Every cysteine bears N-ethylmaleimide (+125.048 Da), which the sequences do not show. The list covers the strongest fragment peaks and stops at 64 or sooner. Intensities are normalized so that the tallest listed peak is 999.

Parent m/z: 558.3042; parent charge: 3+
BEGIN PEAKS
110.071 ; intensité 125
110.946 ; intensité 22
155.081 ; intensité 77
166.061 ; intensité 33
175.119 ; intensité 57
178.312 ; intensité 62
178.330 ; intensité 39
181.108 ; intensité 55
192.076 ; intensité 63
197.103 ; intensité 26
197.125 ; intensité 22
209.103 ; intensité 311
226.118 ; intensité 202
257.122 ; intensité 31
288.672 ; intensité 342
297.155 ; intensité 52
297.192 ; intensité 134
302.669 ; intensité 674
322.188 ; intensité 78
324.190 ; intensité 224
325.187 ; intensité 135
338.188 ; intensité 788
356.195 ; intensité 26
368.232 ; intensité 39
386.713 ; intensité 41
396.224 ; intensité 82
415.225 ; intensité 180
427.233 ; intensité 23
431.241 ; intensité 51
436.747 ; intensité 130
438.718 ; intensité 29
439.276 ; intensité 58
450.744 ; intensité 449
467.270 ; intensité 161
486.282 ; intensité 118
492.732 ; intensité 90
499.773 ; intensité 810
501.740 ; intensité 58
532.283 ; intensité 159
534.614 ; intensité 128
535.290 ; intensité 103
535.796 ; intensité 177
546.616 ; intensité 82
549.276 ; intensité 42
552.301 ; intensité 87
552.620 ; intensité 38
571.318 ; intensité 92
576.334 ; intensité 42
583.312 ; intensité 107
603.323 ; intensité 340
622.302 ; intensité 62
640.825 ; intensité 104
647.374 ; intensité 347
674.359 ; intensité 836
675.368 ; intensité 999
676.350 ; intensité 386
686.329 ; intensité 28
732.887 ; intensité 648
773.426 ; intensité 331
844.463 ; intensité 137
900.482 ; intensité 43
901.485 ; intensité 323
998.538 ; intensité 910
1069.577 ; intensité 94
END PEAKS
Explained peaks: 175.119 -> y1+; 532.283 -> y4+; 603.323 -> y5+; 674.359 -> y6+; 773.426 -> y7+; 844.463 -> y8+; 901.485 -> y9+; 998.538 -> y10+; 499.773 -> y10++; 1069.577 -> y11+; 535.290 -> y11++; 467.270 -> b5+; 302.669 -> b6++; 675.368 -> b7+; 338.188 -> b7++; 386.713 -> b8++; 415.225 -> b9++; 900.482 -> b10+; 450.744 -> b10++; 535.796 -> b12++; 571.318 -> b13++; 197.103 -> b2-NH3+; 439.276 -> a5+; 647.374 -> a7+; 552.301 -> precursor-H2O+++; 155.081 -> GP internal; 181.108 -> HA-CO internal; 209.103 -> HA internal; 226.118 -> APG internal; 257.122 -> QQ internal; 297.155 -> APGA internal; 325.187 -> PGAV internal; 396.224 -> PGAVA internal; 110.071 -> imm(H)
Rank 1: GRGPVHAPGAVAATQQR
Match confidence: near certain
Mods: none; Chemical formula: C70H117N27O21; Calculated mass: 1671.8917 Da; Error: -0.6 ppm; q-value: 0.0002

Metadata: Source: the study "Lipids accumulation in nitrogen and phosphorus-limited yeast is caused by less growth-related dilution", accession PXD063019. Species listed for the study: Yarrowia lipolytica and Rhodotorula toruloides. Sample details: strain: IFO0880; material: cells; method: label-free data-dependent acquisition, Orbitrap Fusion Lumos. Proteins were proteolysed with trypsin. Which fragmentation method? HCD.